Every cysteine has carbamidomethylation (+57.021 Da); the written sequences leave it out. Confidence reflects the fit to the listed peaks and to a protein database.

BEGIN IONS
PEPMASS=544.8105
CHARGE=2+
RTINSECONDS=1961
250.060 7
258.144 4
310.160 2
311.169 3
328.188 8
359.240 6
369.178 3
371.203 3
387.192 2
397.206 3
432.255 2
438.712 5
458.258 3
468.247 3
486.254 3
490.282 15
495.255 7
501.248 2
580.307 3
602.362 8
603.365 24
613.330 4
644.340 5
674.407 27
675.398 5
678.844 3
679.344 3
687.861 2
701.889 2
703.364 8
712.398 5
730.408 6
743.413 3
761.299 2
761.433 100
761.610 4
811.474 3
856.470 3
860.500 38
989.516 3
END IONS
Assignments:
ion	m/z
int(VSA)	258.144
b3	328.188
y3	359.240
b4-H2O	397.206
a5	458.258
b5-H2O	468.247
b5	486.254
y4	490.282
y5	603.365
y6	674.407
y7-H2O	743.413
y7	761.433
y8	860.500
Call: DLVSAIMLAR
Estimated probability: 0.99
Other contenders: none in contention
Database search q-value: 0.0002
Precursor neutral mass: 1087.606 Da
Order not fixed by the main ion series: D1-L2, L8-R10

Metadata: The sample was taken from Myxococcus xanthus. The sample: material: cells; treatment: biotin 100 µM and cephalexin 35 µg/ml; time: 4 h; medium: 1% CTT liquid medium; extract: streptavidin enrichment of biotinylated proteins, on-bead tryptic digest. Digestion enzyme: trypsin. The instrument was Orbitrap Exploris 480, and the fragmentation method was HCD.